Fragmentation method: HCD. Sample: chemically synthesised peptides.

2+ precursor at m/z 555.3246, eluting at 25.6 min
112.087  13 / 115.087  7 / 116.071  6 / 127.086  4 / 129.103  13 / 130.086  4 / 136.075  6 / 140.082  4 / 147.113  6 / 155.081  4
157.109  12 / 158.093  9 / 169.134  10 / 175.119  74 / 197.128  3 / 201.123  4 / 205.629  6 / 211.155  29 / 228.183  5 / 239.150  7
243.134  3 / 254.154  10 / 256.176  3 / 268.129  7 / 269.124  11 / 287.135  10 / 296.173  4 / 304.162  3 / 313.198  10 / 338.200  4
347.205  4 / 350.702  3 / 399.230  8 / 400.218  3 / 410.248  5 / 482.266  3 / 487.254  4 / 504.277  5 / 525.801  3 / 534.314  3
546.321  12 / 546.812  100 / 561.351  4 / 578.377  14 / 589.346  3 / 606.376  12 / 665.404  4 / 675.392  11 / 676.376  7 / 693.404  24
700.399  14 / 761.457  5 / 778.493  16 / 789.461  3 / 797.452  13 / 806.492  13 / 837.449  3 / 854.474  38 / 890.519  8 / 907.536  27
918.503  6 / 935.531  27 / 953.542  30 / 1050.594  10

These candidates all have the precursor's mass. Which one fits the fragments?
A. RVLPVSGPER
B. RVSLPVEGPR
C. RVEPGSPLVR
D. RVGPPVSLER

Choose D, RVGPPVSLER. Match counts for b and y ions: 7 for A, 5 for B, 6 for C and 18 for D.

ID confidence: near certain
Peaks accounted for: Imm-R-NH3 (112.087) | GP-CO internal (127.086) | GP internal (155.081) | y1-H2O (157.109) | y1-NH3 (158.093) | PV-CO internal (169.134) | y1 (175.119) | PV internal (197.128) | SL internal (201.123) | a2 (228.183) | b2-NH3 (239.150) | LE internal (243.134) | b5 2+ (254.154) | b2 (256.176) | y2-NH3 (287.135) | b3-NH3 (296.173) | y2 (304.162) | b3 (313.198) | b7-H2O 2+ (338.200) | b7 2+ (347.205) | y6 2+ (350.702) | y7 2+ (399.230) | y3-NH3 (400.218) | b4 (410.248) | y4-NH3 (487.254) | y4 (504.277) | prec-H2O 2+ (546.321) | prec-NH3 2+ (546.812) | a6 (578.377) | b6-NH3 (589.346) | b6 (606.376) | a7 (665.404) | b7-H2O (675.392) | b7-NH3 (676.376) | b7 (693.404) | y6 (700.399) | a8 (778.493) | b8-NH3 (789.461) | y7 (797.452) | b8 (806.492) | y8-NH3 (837.449) | y8 (854.474) | a9 (907.536) | b9-NH3 (918.503) | b9 (935.531) | y9 (953.542)